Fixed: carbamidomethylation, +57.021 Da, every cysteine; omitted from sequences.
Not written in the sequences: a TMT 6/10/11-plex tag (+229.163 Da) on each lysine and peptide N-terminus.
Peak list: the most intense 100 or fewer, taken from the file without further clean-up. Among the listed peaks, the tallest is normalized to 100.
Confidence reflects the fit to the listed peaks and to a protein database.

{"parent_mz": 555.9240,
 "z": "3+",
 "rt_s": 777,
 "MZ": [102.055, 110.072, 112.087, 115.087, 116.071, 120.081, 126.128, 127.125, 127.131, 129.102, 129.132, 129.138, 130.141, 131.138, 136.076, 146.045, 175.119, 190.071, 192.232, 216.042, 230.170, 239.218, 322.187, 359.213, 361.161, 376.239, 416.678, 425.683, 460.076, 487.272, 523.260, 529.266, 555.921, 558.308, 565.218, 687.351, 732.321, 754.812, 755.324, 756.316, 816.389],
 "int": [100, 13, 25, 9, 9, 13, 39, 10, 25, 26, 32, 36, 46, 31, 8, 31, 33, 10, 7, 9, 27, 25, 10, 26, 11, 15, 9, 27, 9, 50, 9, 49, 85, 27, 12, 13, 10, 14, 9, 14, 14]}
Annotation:
175.119,y1
322.187,y2
565.218,y3
361.161,y4++
425.683,y5++
359.213,b1
487.272,b2
558.308,b3
687.351,b4
816.389,b5
416.678,y5-H2O++
523.260,p-H3PO4+++
555.921,p+++
102.055,imm(E)
112.087,imm(R-NH3)
120.081,imm(F)
136.076,imm(Y)
216.042,imm(Y(ph))
230.170,intact tag
126.128,tag reporter
127.125,tag reporter
127.131,tag reporter
129.132,tag reporter
129.138,tag reporter
130.141,tag reporter
131.138,tag reporter
Match: EQAEEERY[+79.9663]FR (high)
Theoretical neutral mass: 1664.7399 Da; Precursor error: +6.2 ppm; Bond coverage: 9 of 9; Source protein: ATPase inhibitor, mitochondrial (ATP5IF1, Q9UII2); Taxon: Homo sapiens

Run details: organism=Homo sapiens. Sample details: material: epithelial cells; health: HER2-positive breast cancer; extract: phosphotyrosine immunoprecipitation and IMAC phosphopeptide enrichment. The protease used was trypsin. These are HCD spectra acquired on Q Exactive.